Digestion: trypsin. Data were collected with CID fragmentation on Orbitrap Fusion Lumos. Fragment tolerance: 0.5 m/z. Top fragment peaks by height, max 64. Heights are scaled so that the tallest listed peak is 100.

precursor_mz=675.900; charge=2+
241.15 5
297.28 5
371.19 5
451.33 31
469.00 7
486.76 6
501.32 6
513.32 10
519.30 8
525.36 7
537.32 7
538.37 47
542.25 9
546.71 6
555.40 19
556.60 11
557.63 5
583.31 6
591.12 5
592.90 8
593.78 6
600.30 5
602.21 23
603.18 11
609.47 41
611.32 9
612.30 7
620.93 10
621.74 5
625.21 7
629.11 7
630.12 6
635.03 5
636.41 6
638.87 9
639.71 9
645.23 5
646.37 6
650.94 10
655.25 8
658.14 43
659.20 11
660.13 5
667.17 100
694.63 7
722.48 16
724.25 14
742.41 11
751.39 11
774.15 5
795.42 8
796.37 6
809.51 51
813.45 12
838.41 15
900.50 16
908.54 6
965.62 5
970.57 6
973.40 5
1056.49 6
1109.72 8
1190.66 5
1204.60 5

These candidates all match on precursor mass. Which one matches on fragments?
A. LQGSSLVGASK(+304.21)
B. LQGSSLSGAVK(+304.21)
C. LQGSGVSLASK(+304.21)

Candidate C. Matched ions (b and y): 9 for A, 6 for B and 14 for C.

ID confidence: 99%
Ion assignments:
451.33,y1
525.36,b6-17
538.37,y2
542.25,b6
555.40,y9^2+
609.47,y3
611.32,b7-18
667.17,p-18^2+
722.48,y4
742.41,b8
795.42,b9-18
809.51,y5
813.45,b9
900.50,b10
908.54,y6
965.62,y7
1109.72,y9